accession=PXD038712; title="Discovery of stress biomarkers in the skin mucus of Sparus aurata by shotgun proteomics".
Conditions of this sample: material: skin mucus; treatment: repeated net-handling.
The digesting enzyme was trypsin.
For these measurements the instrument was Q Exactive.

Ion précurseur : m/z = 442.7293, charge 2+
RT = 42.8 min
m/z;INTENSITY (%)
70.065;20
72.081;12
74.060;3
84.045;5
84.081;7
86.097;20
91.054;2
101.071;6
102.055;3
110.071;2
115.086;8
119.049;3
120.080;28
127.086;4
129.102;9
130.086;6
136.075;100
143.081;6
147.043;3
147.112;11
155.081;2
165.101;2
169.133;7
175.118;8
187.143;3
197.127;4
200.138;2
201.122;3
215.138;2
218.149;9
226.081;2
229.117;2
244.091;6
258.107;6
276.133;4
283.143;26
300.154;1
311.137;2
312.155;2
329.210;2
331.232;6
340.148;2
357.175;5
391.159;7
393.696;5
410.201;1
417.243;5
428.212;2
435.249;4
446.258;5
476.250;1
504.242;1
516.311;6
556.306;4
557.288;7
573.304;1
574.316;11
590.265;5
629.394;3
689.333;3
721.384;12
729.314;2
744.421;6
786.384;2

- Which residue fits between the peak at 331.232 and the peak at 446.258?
  They sit 115.026 apart, and that matches aspartate (D) (residue mass 115.027).

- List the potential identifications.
  YFQDIAK - confident, 99%

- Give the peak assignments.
  147.112 is y1, 218.149 is y2, 331.232 is y3, 446.258 is y4, 574.316 is y5, 721.384 is y6, 311.137 is b2, 129.102 is y1-H2O, 130.086 is y1-NH3, 200.138 is y2-H2O, 201.122 is y2-NH3, 556.306 is y5-H2O, 557.288 is y5-NH3, 283.143 is a2, 229.117 is int DI, 244.091 is int QD, 276.133 is int FQ, 300.154 is int DIA, 357.175 is int QDI, 391.159 is int FQD, 428.212 is int QDIA, 504.242 is int FQDI, 84.045 is Imm-Q-NH3, 84.081 is Imm-K-NH3, 86.097 is Imm-L/I, 101.071 is Imm-Q, 120.080 is Imm-F, 136.075 is Imm-Y

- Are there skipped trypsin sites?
  None present.

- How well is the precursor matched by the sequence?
  The theoretical value, m/z 442.7293, yields a relative error of +0.1 ppm.

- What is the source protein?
  B30.2/SPRY domain-containing protein (LOC115570627, A0A671Y2X0), residues 454 to 460; the same sequence is also encoded elsewhere (other genes: 1).